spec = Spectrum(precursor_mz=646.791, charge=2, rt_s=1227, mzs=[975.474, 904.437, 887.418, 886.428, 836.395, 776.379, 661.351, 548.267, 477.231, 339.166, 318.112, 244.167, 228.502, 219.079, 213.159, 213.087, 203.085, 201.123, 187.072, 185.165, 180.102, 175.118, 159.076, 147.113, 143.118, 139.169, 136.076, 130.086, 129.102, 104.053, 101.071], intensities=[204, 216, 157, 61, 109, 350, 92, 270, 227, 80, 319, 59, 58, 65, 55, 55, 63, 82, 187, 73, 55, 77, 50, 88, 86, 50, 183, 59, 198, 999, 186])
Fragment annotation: y1 +K = 147.113 | y5 = 477.231 | y6 +A = 548.267 | y7 +L = 661.351 | y8 +D = 776.379 | y9 +Q = 904.437 | y10 +A = 975.474 | b2 +AD = 187.072 | b3 +M = 318.112 | y1-H2O = 129.102 | y1-NH3 = 130.086 | y9-H2O = 886.428 | y9-NH3 = 887.418 | a2 = 159.076 | int. MA = 203.085 | Q immonium = 101.071 | M immonium = 104.053
Candidate sequences:
1. ADMAQDLAGGSEK (99%)
Molecular formula: C51H85N15O22S | Theoretical neutral mass: 1291.5714 Da | Bond coverage: 8 of 12 | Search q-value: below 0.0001 | Protein: NAD(+) diphosphatase (CCNA_00267, A0A0H3C5J2) | Location: 69-81 | Taxon: Caulobacter vibrioides | Neutral mass: 1291.567 Da

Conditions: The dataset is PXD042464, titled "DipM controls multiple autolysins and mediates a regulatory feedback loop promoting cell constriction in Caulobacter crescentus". The sample derives from Caulobacter vibrioides. The study maps protein interaction partners of the cell-division regulator DipM and its autolysin targets in Caulobacter crescentus by crosslinking co-immunoprecipitation and mass spectrometry. These runs belong to the SdpA-FLAG bait experiment, in which the FLAG-tagged lytic transglycosylase SdpA is compared with an untagged SdpA control strain. Formaldehyde-crosslinked cells grown in M2G with xylose were lysed (French press, Triton X-100), anti-FLAG magnetic bead pull-down, on-bead trypsin digestion, C18 cleanup, LC-MS/MS on Q Exactive Plus. Conditions of this sample: strain: NA1000 derivative; material: cells; extract: anti-FLAG co-immunoprecipitation after formaldehyde crosslinking. The peptides result from digestion with trypsin. Spectra were recorded on Q Exactive Plus using HCD fragmentation.